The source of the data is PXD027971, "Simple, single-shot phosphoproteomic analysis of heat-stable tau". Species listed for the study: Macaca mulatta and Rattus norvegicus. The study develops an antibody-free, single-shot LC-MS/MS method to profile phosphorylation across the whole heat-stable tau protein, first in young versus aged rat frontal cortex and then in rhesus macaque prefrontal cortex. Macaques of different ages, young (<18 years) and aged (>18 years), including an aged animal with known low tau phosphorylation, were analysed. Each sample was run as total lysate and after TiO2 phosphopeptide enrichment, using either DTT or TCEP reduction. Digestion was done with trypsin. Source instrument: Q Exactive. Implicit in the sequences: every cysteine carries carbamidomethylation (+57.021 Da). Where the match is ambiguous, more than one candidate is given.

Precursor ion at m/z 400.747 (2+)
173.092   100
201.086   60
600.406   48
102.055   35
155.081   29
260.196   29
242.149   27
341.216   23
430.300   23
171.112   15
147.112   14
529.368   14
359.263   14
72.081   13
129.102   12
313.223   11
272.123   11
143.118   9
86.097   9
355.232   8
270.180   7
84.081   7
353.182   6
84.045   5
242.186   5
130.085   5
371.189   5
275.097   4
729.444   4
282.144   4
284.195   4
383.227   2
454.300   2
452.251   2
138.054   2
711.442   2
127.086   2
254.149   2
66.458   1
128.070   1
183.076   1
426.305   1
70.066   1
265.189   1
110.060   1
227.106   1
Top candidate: AEAVAVLK - 99%
Modified residues: none
Matched intensity: 87%
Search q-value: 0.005
Annotated peaks: V immonium at 72.08, E-H2O immonium at 84.05, K-NH3 immonium at 84.08, L/I immonium at 86.10, E immonium at 102.06, y1-H2O at 129.10, y1-NH3 at 130.09, internal-AV-CO at 143.12, y1 at 147.11, internal-AV at 171.11, a2 at 173.09, b2-H2O at 183.08, b2 at 201.09, internal-AVA at 242.15, y2-H2O at 242.19, y2 at 260.20, y5²⁺ at 265.19, internal-VAV at 270.18, b3 at 272.12, internal-AVL at 284.20, internal-AVAV at 341.22, b4-H2O at 353.18, y3 at 359.26, b4 at 371.19, y4 at 430.30, y5 at 529.37, y6 at 600.41, y7-H2O at 711.44, y7 at 729.44